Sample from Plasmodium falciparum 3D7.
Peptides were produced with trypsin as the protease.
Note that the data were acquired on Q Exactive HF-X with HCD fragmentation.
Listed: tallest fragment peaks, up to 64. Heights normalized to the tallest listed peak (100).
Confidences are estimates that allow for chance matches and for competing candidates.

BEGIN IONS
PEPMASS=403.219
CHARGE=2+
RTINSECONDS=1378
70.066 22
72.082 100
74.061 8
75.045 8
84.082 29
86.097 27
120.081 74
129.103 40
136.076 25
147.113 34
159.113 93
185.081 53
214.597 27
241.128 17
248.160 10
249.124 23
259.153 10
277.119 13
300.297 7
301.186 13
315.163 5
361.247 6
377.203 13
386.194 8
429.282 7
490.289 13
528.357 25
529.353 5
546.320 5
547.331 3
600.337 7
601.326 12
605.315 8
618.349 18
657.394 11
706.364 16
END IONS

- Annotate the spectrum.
  72.082 immonium V; 74.061 immonium T; 84.082 immonium K-17; 86.097 immonium L/I; 129.103 y1-18; 147.113 y1; 248.160 y2; 361.247 y3; 490.289 y4; 605.315 y5; 706.364 y6

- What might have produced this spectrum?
  VTDELTK
Est. probability: 99%
Other contenders: none found

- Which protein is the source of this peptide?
  choline-phosphate cytidylyltransferase (PF3D7_1316600, Q8IEE9), residues 227 to 233.